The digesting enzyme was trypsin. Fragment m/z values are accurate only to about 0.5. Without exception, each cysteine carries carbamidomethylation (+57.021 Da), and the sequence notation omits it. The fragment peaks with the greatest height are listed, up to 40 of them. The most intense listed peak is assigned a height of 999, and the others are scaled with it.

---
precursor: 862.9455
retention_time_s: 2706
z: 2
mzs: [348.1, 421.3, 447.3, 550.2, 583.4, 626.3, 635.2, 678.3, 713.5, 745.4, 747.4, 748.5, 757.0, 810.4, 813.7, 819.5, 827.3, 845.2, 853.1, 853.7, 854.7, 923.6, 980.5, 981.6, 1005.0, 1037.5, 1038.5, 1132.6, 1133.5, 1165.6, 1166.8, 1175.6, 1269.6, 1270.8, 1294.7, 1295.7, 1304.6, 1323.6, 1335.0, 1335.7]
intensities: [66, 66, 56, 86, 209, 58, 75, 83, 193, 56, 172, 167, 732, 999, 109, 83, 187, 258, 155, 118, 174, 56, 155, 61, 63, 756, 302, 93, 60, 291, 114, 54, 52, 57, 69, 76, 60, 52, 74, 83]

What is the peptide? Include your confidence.
1) VISMEKGGNMKEVFR | almost certain

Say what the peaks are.
421.3 -> y3 | 550.2 -> y4 | 678.3 -> y5 | 923.6 -> y7 | 980.5 -> y8 | 1037.5 -> y9 | 1165.6 -> y10 | 583.4 -> y10^2+ | 1294.7 -> y11 | 713.5 -> y12^2+ | 757.0 -> y13^2+ | 813.7 -> y14^2+ | 745.4 -> b7 | 1175.6 -> b11 | 1304.6 -> b12 | 853.7 -> prec-H2O^2+ | 854.7 -> prec-NH3^2+ | 981.6 -> y8 isotope | 1038.5 -> y9 isotope

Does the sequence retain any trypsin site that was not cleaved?
Missed after K6 and K11; count 2.

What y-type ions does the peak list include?
y3, y4, y5, y7, y8, y9, y10, y11, y12, y13 and y14.

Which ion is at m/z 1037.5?
The peak at m/z 1037.5 belongs to y9, i.e. the last 9 residues (GGNMKEVFR), charge 1+.